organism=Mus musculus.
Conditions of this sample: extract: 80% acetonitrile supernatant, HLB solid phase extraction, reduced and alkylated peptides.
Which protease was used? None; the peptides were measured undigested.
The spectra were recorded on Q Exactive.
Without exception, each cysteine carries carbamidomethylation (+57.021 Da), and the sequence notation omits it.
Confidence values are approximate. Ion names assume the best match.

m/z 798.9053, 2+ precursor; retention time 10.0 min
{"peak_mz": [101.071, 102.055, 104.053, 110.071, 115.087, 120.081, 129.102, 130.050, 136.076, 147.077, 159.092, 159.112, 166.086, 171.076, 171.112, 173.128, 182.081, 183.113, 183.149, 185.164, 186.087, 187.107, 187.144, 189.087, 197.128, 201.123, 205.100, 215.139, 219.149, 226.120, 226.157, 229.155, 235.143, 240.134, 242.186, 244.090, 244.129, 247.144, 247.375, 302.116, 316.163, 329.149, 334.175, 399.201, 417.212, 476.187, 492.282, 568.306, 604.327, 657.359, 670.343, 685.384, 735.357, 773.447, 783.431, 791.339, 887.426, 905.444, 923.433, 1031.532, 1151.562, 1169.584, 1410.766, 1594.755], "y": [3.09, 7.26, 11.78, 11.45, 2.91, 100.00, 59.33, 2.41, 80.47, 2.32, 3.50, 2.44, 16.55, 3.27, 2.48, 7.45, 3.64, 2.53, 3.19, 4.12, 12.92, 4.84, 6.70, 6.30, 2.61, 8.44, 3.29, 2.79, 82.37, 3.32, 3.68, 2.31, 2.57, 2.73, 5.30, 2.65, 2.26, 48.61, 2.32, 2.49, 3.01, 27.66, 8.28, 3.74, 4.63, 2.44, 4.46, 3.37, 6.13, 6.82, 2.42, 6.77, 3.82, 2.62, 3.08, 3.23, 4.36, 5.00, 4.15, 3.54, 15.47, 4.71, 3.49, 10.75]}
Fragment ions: 166.09 y1, 329.15 y2, 657.36 y5, 1031.53 y9, 247.14 b2, 334.18 b3, 1169.58 b11, 316.16 b3-18, 417.21 b4-18, 1151.56 b11-18, 219.15 a2, 159.11 internal VS-28, 171.08 internal ST-18, 173.13 internal SI-28, 183.11 internal SI-18, 187.11 internal VS, 189.09 internal ST, 201.12 internal SI, 242.19 internal IK, 492.28 internal KTVY, 104.05 imm. M, 120.08 imm. F, 136.08 imm. Y
Assignment: FVSTMSSSIKTVYF - high, 99%
PTMs: none
Monoisotopic mass: 1595.7905 Da
Mass error: +3.5 ppm
Matched intensity: 67%
Bond coverage: 7 of 13
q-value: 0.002
Neutral mass: 1595.796 Da
Residues whose order the peaks leave open: F1-V2, T4-M5, S6-I9, K10-T11